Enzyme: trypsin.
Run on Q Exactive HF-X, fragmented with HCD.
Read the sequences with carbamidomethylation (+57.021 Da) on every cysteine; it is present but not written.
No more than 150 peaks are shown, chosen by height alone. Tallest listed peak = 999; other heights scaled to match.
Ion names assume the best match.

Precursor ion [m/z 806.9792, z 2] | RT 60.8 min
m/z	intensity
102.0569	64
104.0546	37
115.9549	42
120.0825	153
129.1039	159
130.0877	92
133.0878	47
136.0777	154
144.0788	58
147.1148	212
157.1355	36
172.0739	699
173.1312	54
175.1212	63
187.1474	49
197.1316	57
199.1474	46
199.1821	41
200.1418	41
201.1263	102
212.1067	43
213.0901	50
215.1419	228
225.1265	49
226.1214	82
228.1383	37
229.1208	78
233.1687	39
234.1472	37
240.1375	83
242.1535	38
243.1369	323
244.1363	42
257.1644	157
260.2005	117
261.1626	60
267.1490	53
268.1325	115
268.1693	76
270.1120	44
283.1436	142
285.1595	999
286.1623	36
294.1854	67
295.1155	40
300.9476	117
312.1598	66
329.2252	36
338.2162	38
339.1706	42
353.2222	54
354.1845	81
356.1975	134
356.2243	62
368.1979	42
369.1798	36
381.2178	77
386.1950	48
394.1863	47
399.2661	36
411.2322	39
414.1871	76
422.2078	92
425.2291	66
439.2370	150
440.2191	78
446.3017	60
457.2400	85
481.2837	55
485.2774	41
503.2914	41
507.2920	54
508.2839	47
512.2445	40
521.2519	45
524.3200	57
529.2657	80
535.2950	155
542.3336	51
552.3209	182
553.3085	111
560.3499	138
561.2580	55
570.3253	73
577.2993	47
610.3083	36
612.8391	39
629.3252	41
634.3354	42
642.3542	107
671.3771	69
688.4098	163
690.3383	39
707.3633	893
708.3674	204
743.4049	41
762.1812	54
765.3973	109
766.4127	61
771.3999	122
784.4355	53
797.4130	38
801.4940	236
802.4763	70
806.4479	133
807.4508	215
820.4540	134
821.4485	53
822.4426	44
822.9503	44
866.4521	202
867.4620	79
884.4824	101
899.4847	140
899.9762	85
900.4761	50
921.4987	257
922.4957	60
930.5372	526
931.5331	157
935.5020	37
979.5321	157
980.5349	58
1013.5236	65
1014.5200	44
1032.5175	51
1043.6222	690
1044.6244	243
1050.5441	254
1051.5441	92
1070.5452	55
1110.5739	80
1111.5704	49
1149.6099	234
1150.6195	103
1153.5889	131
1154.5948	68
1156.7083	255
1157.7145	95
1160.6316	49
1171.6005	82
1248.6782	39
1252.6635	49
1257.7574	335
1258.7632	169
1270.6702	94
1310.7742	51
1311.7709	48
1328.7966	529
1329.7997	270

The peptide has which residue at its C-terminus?
K = lysine.

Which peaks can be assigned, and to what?
b3 285.1595; b2 172.0739; y9 1043.6222; y12 1328.7966; y8 930.5372; y11 1257.7574; internal IE 243.1369; y12 13C 1329.7997; y10 1156.7083; y9 13C 1044.6244; y7 801.4940; internal TL 215.1419; y1 147.1148; b6-H2O 552.3209; y11 13C 1258.7632; y6 688.4098; y1-H2O 129.1039; a3 257.1644; y8 13C 931.5331; b5-H2O 439.2370; y5 560.3499; b4 356.1975; y2 260.2005; b3-NH3 268.1325; b6-NH3 553.3085; y10 13C 1157.7145; y1-NH3 130.0877; b5-NH3 440.2191; y6-NH3 671.3771; Imm-E 102.0569; internal LIE 356.2243; y4 446.3017; a2 144.0788; internal TL-H2O 197.1316; b3-H2O 267.1490; y12-H2O 1310.7742; y5-H2O 542.3336; internal TL-CO 187.1474; internal IE-H2O 225.1265; y12-H2O 13C 1311.7709; b4-NH3 339.1706; internal LQ 242.1535; internal IATL 399.2661; b3 13C 286.1623

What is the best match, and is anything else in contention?
NGIATLIELQNSVIK (prob. 99%)
Probably mixed in: AKDDVIEIEGTVVETLPNAMFK [z=3] - b2 200.1418; y2 294.1854; y3 425.2291; b5 529.2657; y5 610.3083; b6 642.3542; y6 707.3633; b7 771.3999; y7 820.4540; b8 884.4824; y8 921.4987; b9 1013.5236; y9 1050.5441; b10 1070.5452; y10 1149.6099; b11 1171.6005; y11 1248.6782; b12 1270.6702